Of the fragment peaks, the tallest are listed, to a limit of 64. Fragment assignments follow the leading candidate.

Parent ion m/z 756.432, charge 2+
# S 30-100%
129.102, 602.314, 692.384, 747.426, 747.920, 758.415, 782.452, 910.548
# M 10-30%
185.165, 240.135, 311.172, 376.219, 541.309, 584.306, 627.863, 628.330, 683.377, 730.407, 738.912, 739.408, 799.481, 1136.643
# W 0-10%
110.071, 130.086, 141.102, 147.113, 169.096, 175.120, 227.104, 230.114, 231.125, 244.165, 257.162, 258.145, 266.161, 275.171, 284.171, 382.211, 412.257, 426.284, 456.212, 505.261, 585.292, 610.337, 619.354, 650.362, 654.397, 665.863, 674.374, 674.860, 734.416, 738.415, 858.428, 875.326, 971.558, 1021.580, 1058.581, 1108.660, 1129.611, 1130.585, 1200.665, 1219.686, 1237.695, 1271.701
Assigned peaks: 129.102 y1-H2O, 130.086 y1-NH3, 147.113 y1, 185.165 a2, 227.104 int PE, 230.114 int TQ, 257.162 y2-H2O, 258.145 y2-NH3, 275.171 y2, 376.219 y3, 426.284 b4, 456.212 int PETQ, 505.261 y4, 541.309 b5, 584.306 y5-H2O, 585.292 y5-NH3, 602.314 y5, 610.337 b11-H2O(2+), 619.354 b11(2+), 654.397 b6, 674.374 b12-H2O(2+), 674.860 b12-NH3(2+), 683.377 b12(2+), 730.407 y6, 747.426 precursor-H2O(2+), 747.920 precursor-NH3(2+), 782.452 b7, 910.548 b8, 971.558 y8, 1136.643 b10, 1219.686 b11-H2O, 1237.695 b11
Interpretation: LVGRDLQKPETQK (prob. 0.99)
Mods: none
Formula: C65H114N20O21
Calculated mass: 1510.8467 Da
Intensity explained: 63%
Backbone bonds with an ion: 9 of 12
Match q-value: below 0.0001
Protein match: Thioredoxin domain-containing protein (Amuc_1635, B2UM11)
Protein positions: 72-84
Species: Akkermansia muciniphila
Observed mass: 1510.849 Da

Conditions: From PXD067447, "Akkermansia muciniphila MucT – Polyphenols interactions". Organism(s): Akkermansia muciniphila ATCC BAA-835. Recorded for this sample: strain: MucT (ATCC BAA-835); material: cells; medium: basal medium; treatment: vehicle control; time: 21 h. Protease: trypsin. Fragmentation by HCD; spectra measured on Orbitrap Exploris 480.